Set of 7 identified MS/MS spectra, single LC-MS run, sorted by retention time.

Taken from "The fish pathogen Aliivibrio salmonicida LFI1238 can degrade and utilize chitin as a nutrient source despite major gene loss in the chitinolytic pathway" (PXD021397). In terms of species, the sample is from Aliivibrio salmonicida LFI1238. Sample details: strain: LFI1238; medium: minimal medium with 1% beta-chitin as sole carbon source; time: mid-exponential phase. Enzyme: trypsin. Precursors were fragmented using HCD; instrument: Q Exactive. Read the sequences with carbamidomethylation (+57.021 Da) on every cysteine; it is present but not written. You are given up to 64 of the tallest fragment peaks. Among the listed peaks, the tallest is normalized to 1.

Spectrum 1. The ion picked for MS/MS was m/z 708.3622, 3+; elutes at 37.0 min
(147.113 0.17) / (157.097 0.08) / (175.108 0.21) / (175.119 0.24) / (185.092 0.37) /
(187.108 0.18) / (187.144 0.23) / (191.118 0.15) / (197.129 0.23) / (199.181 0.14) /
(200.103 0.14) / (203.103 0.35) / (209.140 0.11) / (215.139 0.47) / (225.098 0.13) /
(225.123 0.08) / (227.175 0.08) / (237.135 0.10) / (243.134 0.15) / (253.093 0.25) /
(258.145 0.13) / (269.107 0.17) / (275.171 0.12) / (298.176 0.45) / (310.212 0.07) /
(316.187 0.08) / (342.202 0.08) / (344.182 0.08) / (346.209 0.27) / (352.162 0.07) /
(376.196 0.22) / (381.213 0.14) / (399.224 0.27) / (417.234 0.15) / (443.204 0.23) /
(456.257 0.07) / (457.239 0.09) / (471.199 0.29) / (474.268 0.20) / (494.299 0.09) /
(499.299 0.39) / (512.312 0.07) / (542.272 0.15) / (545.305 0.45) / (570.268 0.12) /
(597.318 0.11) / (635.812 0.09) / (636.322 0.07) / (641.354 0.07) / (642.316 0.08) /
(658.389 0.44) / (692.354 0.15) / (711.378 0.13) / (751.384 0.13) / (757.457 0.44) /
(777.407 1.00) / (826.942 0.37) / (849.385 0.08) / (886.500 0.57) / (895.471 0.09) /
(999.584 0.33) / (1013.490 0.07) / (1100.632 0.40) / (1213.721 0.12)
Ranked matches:
#1 AFDHVGIIGTFVDEQYRR (90%)
Taxon: Aliivibrio salmonicida; Measured neutral mass: 2122.065 Da
Marked peaks: 175.12: y1+, 751.38: y5+, 376.20: y5++, 635.81: y10++, 692.35: y11++, 777.41: y13++, 826.94: y14++, 895.47: y15++, 597.32: y15+++, 471.20: b4+, 570.27: b5+, 849.39: y6-NH3+, 191.12: a2+, 443.20: a4+, 542.27: a5+, 352.16: internal-DHV
Likely interfering peptide: TTLTLEVIAQAQK, charge 2, m/z 708.41; its peaks: 147.11: y1+, 203.10: b2+, 275.17: y2+, 316.19: b3+, 346.21: y3+, 417.23: b4+, 474.27: y4+, 545.31: y5+, 658.39: y6+, 757.46: y7+, 886.50: y8+, 999.58: y9+, 1100.63: y10+, 1213.72: y11+

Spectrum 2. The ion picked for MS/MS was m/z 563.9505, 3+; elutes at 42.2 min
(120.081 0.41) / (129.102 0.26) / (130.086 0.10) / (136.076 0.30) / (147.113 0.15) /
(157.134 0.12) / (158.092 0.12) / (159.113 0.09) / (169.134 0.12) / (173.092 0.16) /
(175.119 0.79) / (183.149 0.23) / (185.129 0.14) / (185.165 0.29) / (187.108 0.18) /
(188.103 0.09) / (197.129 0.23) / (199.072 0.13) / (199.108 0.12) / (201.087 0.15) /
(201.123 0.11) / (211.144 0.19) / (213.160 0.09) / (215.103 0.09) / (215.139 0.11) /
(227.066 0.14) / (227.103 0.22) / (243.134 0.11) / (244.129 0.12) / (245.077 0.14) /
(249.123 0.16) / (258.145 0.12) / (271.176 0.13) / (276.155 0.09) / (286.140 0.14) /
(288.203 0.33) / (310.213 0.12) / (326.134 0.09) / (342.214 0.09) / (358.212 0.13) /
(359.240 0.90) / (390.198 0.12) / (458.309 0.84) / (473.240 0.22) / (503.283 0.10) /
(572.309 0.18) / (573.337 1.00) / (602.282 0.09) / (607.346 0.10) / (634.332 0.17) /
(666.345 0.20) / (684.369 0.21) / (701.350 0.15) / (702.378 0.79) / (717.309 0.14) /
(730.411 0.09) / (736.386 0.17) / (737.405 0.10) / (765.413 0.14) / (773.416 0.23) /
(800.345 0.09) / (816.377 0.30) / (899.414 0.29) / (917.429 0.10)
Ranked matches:
#1 VPIFDEDTAEDVALR (98%)
Taxon: Aliivibrio salmonicida; Measured neutral mass: 1688.830 Da
Marked peaks: 175.12: y1+, 288.20: y2+, 359.24: y3+, 458.31: y4+, 573.34: y5+, 702.38: y6+, 773.42: y7+, 197.13: b2+, 310.21: b3+, 572.31: b5+, 701.35: b6+, 816.38: b7+, 917.43: b8+, 158.09: y1-NH3+, 271.18: y2-NH3+, 342.21: y3-NH3+, 684.37: y6-H2O+, 899.41: b8-H2O+, 169.13: a2+, 157.13: internal-AL-CO, 173.09: internal-TA, 183.15: internal-PI-CO, 185.13: internal-AL, 187.11: internal-DV-CO, 201.09: internal-AE, 211.14: internal-PI, 215.10: internal-DV, 227.07: internal-DE-H2O, 245.08: internal-DE, 286.14: internal-DVA, 358.21: internal-PIF, 473.24: internal-PIFD, 602.28: internal-PIFDE, 717.31: internal-PIFDED, 120.08: immonium F

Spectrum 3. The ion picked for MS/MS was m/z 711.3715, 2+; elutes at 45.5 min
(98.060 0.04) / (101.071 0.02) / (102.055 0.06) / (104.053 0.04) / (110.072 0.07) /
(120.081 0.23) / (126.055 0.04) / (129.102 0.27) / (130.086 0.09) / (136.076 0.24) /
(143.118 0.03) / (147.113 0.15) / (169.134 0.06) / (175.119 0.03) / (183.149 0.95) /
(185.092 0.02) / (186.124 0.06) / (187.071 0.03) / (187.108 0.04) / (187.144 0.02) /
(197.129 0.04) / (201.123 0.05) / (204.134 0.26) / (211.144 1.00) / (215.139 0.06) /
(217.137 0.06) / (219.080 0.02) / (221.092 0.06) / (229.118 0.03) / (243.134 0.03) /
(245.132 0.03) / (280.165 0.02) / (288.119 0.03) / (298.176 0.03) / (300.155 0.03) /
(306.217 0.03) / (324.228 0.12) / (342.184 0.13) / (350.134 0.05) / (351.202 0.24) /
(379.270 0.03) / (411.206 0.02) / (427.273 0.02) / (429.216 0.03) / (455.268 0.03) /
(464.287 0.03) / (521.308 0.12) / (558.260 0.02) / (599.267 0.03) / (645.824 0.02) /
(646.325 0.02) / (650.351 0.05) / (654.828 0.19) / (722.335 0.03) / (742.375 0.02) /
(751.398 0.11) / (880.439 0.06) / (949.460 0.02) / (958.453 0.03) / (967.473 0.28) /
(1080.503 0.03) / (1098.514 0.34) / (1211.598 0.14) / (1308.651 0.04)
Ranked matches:
#1 IPLMSETEGLFGK (99%)
Taxon: Aliivibrio salmonicida; Measured neutral mass: 1420.728 Da
Marked peaks: 147.11: y1+, 204.13: y2+, 351.20: y3+, 464.29: y4+, 521.31: y5+, 650.35: y6+, 751.40: y7+, 880.44: y8+, 967.47: y9+, 1098.51: y10+, 1211.60: y11+, 1308.65: y12+, 654.83: y12++, 211.14: b2+, 324.23: b3+, 455.27: b4+, 958.45: b9+, 129.10: y1-H2O+, 130.09: y1-NH3+, 186.12: y2-H2O+, 187.11: y2-NH3+, 949.46: y9-H2O+, 1080.50: y10-H2O+, 645.82: y12-H2O++, 306.22: b3-H2O+, 183.15: a2+, 427.27: a4+, 187.07: internal-EG, 217.14: internal-LM-CO, 219.08: internal-MS, 245.13: internal-LM, 288.12: internal-TEG, 300.16: internal-EGL, 342.18: internal-PLM, 429.22: internal-PLMS, 558.26: internal-PLMSE, 102.06: immonium E, 104.05: immonium M, 120.08: immonium F, 646.33: y12-H2O++ isotope

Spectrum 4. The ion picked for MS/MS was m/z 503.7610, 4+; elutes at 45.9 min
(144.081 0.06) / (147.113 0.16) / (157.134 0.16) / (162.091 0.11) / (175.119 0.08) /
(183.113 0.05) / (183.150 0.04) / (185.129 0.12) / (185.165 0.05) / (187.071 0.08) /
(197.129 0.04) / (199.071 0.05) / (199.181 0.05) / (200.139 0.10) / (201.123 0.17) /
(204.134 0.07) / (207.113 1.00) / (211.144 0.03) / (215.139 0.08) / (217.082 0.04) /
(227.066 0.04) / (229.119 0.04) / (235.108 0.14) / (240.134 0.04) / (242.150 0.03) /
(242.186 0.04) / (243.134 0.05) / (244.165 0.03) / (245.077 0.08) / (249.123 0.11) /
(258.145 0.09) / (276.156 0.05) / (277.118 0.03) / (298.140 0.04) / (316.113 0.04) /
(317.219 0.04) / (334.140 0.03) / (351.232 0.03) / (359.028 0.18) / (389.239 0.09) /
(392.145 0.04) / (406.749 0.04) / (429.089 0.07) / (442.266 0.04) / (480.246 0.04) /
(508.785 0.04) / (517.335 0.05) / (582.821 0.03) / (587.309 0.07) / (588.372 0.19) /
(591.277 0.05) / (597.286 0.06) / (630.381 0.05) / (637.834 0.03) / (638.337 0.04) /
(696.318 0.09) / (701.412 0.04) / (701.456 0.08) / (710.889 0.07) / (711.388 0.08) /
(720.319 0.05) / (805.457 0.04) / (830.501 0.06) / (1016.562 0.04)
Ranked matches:
#1 SFEDIKEFGEEIAKLEK (99%)
Taxon: Aliivibrio salmonicida; Measured neutral mass: 2011.015 Da
Marked peaks: 147.11: y1+, 276.16: y2+, 389.24: y3+, 517.34: y4+, 588.37: y5+, 701.46: y6+, 351.23: y6++, 830.50: y7+, 1016.56: y9+, 508.79: y9++, 710.89: y12++, 235.11: b2+, 258.15: y2-H2O+, 406.75: y7-H2O++, 637.83: y11-H2O++, 207.11: a2+, 157.13: internal-IA-CO, 185.13: internal-IA, 187.07: internal-GE, 200.14: internal-AK, 201.12: internal-DI-CO, 215.14: internal-EI-CO, 217.08: internal-ED-CO, 227.07: internal-ED-H2O, 229.12: internal-DI, 242.19: internal-IK, 243.13: internal-EI, 245.08: internal-ED, 249.12: internal-FE-CO, 277.12: internal-FE, 316.11: internal-GEE, 334.14: internal-EFG, 392.15: internal-FED, 442.27: internal-EIAK, 638.34: y11-H2O++ isotope, 711.39: y12++ isotope

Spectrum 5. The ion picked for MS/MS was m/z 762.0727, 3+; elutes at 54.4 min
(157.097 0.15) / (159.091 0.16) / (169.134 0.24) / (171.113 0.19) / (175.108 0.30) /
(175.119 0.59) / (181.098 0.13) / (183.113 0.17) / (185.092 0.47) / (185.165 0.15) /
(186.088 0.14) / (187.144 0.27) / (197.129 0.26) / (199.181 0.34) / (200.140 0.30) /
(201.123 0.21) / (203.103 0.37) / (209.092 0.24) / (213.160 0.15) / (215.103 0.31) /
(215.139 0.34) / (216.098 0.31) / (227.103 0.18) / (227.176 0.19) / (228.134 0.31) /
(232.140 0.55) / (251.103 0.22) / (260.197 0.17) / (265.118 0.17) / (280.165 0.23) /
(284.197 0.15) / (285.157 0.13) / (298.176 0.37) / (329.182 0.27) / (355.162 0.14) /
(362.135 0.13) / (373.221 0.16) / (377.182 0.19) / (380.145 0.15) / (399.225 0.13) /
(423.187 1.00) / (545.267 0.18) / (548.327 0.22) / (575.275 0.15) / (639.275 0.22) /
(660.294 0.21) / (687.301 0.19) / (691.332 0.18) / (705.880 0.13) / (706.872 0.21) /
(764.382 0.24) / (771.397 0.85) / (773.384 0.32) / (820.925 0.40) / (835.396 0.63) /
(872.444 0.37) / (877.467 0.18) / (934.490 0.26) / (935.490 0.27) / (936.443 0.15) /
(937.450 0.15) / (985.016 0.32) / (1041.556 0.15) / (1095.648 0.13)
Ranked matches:
#1 TTLTNLLDSDDIRHMLNALK (90%)
Taxon: Aliivibrio salmonicida; Measured neutral mass: 2283.196 Da
Marked peaks: 260.20: y2+, 1095.65: y9+, 548.33: y9++, 706.87: y12++, 764.38: y13++, 820.93: y14++, 877.47: y15++, 934.49: y16++, 985.02: y17++, 1041.56: y18++, 203.10: b2+, 185.09: b2-H2O+, 298.18: b3-H2O+, 399.23: b4-H2O+, 175.11: a2+, 329.18: internal-LTN

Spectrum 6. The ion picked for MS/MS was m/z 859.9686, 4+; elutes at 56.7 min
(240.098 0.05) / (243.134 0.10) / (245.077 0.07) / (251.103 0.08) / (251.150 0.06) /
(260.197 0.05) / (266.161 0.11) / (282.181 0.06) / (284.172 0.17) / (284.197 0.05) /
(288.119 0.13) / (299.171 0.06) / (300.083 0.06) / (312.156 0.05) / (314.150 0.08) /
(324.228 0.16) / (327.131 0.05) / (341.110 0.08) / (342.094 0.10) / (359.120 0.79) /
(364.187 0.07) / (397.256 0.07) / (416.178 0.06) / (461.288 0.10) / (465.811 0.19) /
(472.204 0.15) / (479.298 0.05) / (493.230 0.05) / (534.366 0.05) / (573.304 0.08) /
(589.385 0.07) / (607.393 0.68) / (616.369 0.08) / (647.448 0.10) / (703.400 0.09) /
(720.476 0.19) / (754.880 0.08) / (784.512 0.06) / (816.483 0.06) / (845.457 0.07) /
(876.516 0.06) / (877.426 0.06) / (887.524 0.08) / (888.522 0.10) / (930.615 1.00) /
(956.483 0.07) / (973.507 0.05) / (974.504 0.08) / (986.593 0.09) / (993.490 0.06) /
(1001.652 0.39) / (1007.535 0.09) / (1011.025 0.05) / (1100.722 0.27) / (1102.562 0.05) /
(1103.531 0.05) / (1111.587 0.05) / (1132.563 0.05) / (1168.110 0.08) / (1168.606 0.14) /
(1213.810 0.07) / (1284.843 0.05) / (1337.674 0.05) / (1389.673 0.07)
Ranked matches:
#1 NDEISYLEQGSKPFSIQSEAIVAPIIPLLHK (90%)
Taxon: Aliivibrio salmonicida; Measured neutral mass: 3435.845 Da
Marked peaks: 284.17: y2+, 397.26: y3+, 607.39: y5+, 720.48: y6+, 930.62: y8+, 465.81: y8++, 1001.65: y9+, 1100.72: y10+, 1213.81: y11+, 1284.84: y12+, 359.12: b3+, 472.20: b4+, 266.16: y2-H2O+, 341.11: b3-H2O+, 342.09: b3-NH3+, 243.13: internal-EI, 245.08: internal-DE, 251.10: internal-SY, 251.15: internal-LH, 282.18: internal-API, 284.20: internal-AIV, 288.12: internal-SEA, 324.23: internal-PII, 364.19: internal-ISY, 416.18: internal-QSEA, 461.29: internal-PLLH, 493.23: internal-EISY, 534.37: internal-PIIPL, 573.30: internal-PFSIQ, 647.45: internal-PIIPLL

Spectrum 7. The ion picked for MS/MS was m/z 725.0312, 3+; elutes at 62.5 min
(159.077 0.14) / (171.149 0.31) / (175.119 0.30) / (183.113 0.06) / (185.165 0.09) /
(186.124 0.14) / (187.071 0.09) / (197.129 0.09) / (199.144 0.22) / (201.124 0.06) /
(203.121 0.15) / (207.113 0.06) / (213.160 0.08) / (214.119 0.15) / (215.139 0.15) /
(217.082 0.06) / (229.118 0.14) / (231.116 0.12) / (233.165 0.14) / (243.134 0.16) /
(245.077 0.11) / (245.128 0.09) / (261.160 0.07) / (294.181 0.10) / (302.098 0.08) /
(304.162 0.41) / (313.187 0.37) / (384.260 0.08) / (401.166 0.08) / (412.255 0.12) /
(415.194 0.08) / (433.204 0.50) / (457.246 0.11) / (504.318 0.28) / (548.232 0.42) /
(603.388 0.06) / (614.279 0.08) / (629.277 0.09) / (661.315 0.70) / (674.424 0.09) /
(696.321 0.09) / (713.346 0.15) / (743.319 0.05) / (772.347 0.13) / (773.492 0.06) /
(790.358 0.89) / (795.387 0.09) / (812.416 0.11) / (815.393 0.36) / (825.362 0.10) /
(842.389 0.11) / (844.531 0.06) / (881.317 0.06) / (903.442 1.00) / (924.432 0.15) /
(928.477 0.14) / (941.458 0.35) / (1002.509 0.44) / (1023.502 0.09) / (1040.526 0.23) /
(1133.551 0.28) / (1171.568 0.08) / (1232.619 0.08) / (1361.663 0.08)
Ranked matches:
#1 VVNVGDEVEVMVLEIDEER (99%)
Taxon: Aliivibrio salmonicida; Measured neutral mass: 2172.072 Da
Marked peaks: 175.12: y1+, 304.16: y2+, 433.20: y3+, 548.23: y4+, 661.32: y5+, 790.36: y6+, 903.44: y7+, 1002.51: y8+, 1133.55: y9+, 1232.62: y10+, 1361.66: y11+, 795.39: y13++, 199.14: b2+, 313.19: b3+, 412.26: b4+, 713.35: b7+, 812.42: b8+, 941.46: b9+, 1040.53: b10+, 1171.57: b11+, 415.19: y3-H2O+, 772.35: y6-H2O+, 696.32: b7-NH3+, 924.43: b9-NH3+, 1023.50: b10-NH3+, 171.15: a2+, 384.26: a4+, 185.17: internal-VL-CO, 186.12: internal-VN-CO, 201.12: internal-EV-CO, 203.12: internal-VM-CO, 213.16: internal-VL, 214.12: internal-VN, 215.14: internal-LE-CO, 217.08: internal-DE-CO, 229.12: internal-EV, 231.12: internal-VM, 243.13: internal-LE, 245.08: internal-DE, 302.10: internal-GDE, 401.17: internal-VGDE
Likely interfering peptide: FLTATTAVVGGLGAAAVAVPFIK, charge 3, m/z 725.43; its peaks: 261.16: b2+, 504.32: y4+, 603.39: y5+, 674.42: y6+, 773.49: y7+, 844.53: y8+